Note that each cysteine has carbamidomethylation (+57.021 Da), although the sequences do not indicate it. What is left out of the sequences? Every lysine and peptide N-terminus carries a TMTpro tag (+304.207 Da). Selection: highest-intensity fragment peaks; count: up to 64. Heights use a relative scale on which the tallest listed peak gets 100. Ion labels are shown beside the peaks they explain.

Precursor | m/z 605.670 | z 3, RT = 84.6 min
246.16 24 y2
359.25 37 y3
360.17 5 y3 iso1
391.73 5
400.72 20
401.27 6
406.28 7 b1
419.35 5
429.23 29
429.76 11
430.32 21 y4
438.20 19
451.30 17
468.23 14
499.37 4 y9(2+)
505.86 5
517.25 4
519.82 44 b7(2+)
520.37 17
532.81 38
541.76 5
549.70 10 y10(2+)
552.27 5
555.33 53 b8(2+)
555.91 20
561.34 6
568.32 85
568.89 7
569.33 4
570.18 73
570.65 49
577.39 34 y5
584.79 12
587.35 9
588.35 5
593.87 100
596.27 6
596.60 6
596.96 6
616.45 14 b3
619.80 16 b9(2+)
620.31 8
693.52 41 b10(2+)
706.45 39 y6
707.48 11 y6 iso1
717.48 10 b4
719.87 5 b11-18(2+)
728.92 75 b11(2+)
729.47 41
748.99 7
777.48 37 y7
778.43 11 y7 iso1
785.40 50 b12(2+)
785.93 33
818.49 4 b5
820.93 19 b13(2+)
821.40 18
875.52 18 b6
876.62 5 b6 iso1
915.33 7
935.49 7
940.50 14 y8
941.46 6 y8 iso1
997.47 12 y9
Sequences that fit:
* TPLTTGYAEFALAR (confidence 99%)
Monoisotopic mass: 1813.9899 Da | Taxon: Streptomyces formicae

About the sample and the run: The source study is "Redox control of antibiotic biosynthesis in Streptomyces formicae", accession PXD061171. Material from Streptomyces formicae was analysed. Sample details: material: whole-cell biomass; medium: SFM agar; time: 5 days growth. Enzymatic digestion was performed using trypsin. Instrument: Orbitrap Eclipse (fragmentation by CID). Low-resolution MS/MS; allow 0.5 m/z on fragment masses.